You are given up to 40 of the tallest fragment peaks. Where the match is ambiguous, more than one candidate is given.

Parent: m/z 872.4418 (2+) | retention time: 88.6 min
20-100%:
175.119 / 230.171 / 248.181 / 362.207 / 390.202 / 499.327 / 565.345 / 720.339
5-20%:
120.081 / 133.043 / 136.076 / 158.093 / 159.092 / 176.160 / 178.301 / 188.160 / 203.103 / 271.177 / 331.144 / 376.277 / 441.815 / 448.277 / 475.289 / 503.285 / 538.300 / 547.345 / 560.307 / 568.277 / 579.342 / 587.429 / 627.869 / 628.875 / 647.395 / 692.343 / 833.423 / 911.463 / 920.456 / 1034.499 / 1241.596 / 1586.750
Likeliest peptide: (tmt)-C(cam)LGC(cam)ISNTASYLR
P(correct): 99%
Formula: C70[13C]4H123N20[15N]O23S2; Monoisotopic mass: 1742.8647 Da; Precursor mass error: +2.5 ppm; Matched intensity: 58%; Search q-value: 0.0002; Observed mass: 1742.869 Da; Peptide ends: one end was not made by the enzyme; Order taken from the database: T8-A9, S10-L12
What each peak is: 175.119: y1, 538.300: y4, 911.463: y8, 1241.596: y11, 390.202: b1, 503.285: b2, 560.307: b3, 720.339: b4, 833.423: b5, 920.456: b6, 1034.499: b7, 158.093: y1-NH3, 271.177: y2-NH3, 362.207: a1, 475.289: a2, 692.343: a4, 331.144: int(LGC(cam)), 133.043: C(cam) immonium, 136.076: Y immonium, 230.171: cleaved tag

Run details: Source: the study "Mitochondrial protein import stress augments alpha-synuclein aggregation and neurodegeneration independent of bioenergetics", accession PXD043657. Source organism: Mus musculus. Recorded for this sample: material: spinal cord, Triton X-100 insoluble fraction; extract: 0.5% Triton X-100 insoluble fraction. Proteins were cut into peptides with trypsin. Note that the instrument was Orbitrap Fusion Lumos.